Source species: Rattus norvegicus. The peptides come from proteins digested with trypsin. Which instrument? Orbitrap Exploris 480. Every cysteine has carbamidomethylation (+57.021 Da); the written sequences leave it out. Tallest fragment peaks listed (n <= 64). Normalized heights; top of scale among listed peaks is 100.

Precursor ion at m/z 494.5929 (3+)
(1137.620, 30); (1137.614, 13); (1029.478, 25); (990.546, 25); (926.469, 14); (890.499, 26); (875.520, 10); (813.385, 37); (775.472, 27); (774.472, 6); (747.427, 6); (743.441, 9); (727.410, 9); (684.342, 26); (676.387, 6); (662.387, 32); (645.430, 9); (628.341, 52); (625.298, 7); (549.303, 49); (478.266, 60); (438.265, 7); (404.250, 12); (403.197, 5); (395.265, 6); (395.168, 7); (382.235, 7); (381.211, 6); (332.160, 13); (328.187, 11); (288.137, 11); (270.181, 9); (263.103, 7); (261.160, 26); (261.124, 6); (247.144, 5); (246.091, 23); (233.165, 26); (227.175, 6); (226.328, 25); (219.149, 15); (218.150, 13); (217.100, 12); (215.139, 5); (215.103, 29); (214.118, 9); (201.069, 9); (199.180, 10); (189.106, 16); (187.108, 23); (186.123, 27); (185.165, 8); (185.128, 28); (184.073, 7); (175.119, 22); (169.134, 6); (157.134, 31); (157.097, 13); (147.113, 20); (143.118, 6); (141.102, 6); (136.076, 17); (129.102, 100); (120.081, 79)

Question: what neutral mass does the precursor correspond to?
That works out to 1480.757 Da: (m/z − 1.00728) × 3.

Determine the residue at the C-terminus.
Lysine, written K.

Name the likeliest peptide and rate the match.
MNVFDTELKGLSK
How sure: 0.99

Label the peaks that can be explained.
129.102  y1-18
120.081  Imm-F
990.546  y9
246.091  b2
147.113  y1
1137.614  y10
404.250  y4
875.520  y8
645.430  y6
438.265  y8^2
774.472  y7

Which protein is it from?
Sarcoplasmic/endoplasmic reticulum calcium ATPase 2 (Atp2a2, P11507), residues 452 to 464 (other genes whose proteins hold it: 1).

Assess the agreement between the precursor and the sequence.
Theoretical m/z 494.5938; mass error -1.8 ppm.

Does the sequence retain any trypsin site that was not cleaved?
The missed-cleavage count is 1, with no cut after K9.

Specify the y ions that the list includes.
y1, y4, y6, y7, y8, y9 and y10.